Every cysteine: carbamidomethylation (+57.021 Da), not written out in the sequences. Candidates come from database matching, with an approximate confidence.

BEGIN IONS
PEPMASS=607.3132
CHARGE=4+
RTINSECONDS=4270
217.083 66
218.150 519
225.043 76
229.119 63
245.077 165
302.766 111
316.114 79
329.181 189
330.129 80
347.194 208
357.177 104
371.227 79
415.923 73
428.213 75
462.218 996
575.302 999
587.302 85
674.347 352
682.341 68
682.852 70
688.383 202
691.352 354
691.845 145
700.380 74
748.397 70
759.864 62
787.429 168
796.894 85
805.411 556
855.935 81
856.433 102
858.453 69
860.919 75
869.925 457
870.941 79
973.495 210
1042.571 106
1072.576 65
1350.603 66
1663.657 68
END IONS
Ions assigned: internal ES = 217.083; y2 = 218.150; internal DL = 229.119; internal DE = 245.077; internal N[+0.9840]EA = 316.114; y3-H2O = 329.181; y3 = 347.194; b3 = 371.227; y4 = 462.218; y5 = 575.302; b5 = 587.302; b12-H2O++ = 682.341; y6 = 688.383; b12++ = 691.352; b6 = 700.380; b14-NH3++ = 796.894; b14++ = 805.411; b15-H2O++ = 860.919; b15++ = 869.925; b9 = 1042.571
Proposed sequence: KLESELQTLHSDLDELLN[+0.9840]EAK (prob. 99%)
Modified residues: deamidation on N18
Formula: C104H172N26O40
Calculated mass: 2425.2224 Da
Precursor error: +0.5 ppm
Matched intensity: 72%
Order not shown by the fragments: K1-E3, S4-E5, Q7-L9, H10-D12, L13-D14, A20-K21

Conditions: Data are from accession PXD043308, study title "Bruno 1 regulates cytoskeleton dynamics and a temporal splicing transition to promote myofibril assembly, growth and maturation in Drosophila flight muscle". The sample under study is from Drosophila melanogaster. Sample conditions: material: flight muscle. Proteins were subjected to digestion with trypsin. Instrument: Q Exactive HF; fragmentation: HCD.